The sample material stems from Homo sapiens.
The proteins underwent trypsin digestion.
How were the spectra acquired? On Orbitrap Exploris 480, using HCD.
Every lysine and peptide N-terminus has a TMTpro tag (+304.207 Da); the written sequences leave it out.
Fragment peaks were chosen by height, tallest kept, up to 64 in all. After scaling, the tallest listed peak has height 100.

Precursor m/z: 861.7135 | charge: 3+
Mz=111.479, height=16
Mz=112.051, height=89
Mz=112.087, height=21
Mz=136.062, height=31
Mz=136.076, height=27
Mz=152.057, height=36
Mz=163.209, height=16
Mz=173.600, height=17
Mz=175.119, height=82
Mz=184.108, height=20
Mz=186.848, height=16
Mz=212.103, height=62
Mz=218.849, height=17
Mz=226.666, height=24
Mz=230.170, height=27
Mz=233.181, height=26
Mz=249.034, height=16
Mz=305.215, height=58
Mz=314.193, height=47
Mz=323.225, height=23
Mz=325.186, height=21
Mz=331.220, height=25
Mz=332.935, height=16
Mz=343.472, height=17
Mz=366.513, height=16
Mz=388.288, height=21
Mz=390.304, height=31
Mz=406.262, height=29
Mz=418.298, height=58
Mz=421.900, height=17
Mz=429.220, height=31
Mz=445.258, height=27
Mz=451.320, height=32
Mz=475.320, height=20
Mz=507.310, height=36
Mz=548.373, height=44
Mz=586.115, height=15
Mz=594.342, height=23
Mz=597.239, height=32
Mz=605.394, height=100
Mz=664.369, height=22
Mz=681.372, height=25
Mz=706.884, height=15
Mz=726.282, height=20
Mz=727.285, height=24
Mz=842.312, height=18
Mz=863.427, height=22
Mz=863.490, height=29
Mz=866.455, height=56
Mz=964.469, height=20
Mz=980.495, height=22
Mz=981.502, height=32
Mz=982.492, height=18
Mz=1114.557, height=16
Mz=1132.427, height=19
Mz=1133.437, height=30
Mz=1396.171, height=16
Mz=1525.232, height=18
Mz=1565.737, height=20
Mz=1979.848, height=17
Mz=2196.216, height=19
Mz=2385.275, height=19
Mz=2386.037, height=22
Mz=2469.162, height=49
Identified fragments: 175.119 (y(1)+), 331.220 (y(2)+), 597.239 (y(4)+), 726.282 (y(5)+), 1132.427 (y(8)+), 406.262 (b(1)+), 507.310 (b(2)+), 594.342 (b(3)+), 681.372 (b(4)+), 866.455 (b(6)+), 980.495 (b(7)+), 314.193 (y(2)-NH3+), 429.220 (y(3)-NH3+), 325.186 (int PNL), 112.087 (imm R-NH3), 136.076 (imm Y), 305.215 (whole tag)
Proposed sequence: TTSSANNPNLM[Oxidation]YQDEC[Trioxidation]DRR
Estimated confidence: fairly confident
Also possible: none
Mods: oxidation on M11 and trioxidation on C16
Formula: C95[13C]7H164N30[15N]2O42S2
Error: -4.3 ppm
Matched intensity: 31%
Bonds covered: 11 of 18
Taxon: Homo sapiens
Precursor neutral mass: 2582.119 Da